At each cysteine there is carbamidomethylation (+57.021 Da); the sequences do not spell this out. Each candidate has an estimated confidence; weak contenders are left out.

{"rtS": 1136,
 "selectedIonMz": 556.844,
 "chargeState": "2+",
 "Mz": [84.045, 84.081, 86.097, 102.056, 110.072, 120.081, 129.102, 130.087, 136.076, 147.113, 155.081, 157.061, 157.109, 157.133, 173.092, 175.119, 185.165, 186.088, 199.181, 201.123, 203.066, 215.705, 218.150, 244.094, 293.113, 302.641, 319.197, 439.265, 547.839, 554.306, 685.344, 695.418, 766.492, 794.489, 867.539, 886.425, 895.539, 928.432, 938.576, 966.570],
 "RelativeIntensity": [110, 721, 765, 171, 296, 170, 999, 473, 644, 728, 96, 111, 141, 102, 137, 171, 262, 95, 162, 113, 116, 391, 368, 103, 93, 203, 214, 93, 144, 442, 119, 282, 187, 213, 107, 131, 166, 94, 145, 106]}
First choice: RPAVLGTVTAK
Probability: 90%
Modified residues: none; Calculated monoisotopic mass: 1111.6713 Da; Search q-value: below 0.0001; Species: Echinococcus multilocularis; Precursor neutral mass: 1111.673 Da; Order not fixed by the main ion series: R1-T7
Peak identities:
147.11 y1
218.15 y2
319.20 y3
695.42 b7
794.49 b8
895.54 b9
966.57 b10
129.10 y1-H2O
130.09 y1-NH3
201.12 y2-NH3
938.58 y10-H2O
439.27 b9-H2O²⁺
766.49 a8
867.54 a9
547.84 precursor-H2O²⁺
84.08 imm K-NH3
86.10 imm L/I

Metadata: Sampled organism(s): Echinococcus multilocularis. The proteins were cleaved with trypsin. Fragmentation technique: HCD.